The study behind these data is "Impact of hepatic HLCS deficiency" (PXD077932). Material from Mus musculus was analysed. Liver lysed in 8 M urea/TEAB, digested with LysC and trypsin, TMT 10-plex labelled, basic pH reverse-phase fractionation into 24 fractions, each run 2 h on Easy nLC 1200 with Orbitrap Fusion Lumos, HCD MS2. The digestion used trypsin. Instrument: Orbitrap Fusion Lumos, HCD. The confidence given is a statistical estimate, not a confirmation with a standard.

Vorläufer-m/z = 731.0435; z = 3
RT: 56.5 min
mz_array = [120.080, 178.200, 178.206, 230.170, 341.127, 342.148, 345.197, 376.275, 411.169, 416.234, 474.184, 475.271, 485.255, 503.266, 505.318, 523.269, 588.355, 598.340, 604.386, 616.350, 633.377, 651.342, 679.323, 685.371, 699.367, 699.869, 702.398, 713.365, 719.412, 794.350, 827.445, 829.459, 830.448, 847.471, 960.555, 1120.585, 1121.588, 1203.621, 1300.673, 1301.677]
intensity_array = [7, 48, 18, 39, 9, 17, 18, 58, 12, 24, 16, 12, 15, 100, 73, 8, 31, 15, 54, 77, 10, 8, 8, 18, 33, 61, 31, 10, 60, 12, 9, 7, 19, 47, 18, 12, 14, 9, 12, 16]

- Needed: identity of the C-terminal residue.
  K, that is, lysine.

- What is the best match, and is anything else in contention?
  {"[TMT6plex]-DASINPPM[Oxidation]C[Carbamidomethyl]LQDVEK[TMT6plex]": 0.99}

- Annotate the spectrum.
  [(230.170, "whole tag"), (342.148, "PPM[Oxidation] internal"), (345.197, "b1"), (376.275, "y1"), (416.234, "b2"), (475.271, "a3"), (485.255, "b3-H2O"), (503.266, "b3"), (505.318, "y2"), (588.355, "a4"), (598.340, "b4-H2O"), (604.386, "y3"), (616.350, "b4"), (713.365, "b5-NH3"), (719.412, "y4"), (827.445, "b6"), (829.459, "y5-H2O"), (830.448, "y5-NH3"), (847.471, "y5"), (960.555, "y6"), (1120.585, "y7"), (1121.588, "y7 iso1"), (1203.621, "y8-CH4SO"), (1300.673, "y9-CH4SO"), (1301.677, "y9-CH4SO iso1")]

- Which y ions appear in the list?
  y1, y2, y3, y4, y5, y6 and y7.

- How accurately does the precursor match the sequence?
  Referenced to the computed m/z of 731.0428, the error is +0.9 ppm.

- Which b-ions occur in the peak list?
  b1, b2, b3, b4 and b6.

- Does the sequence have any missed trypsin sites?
  No missed sites.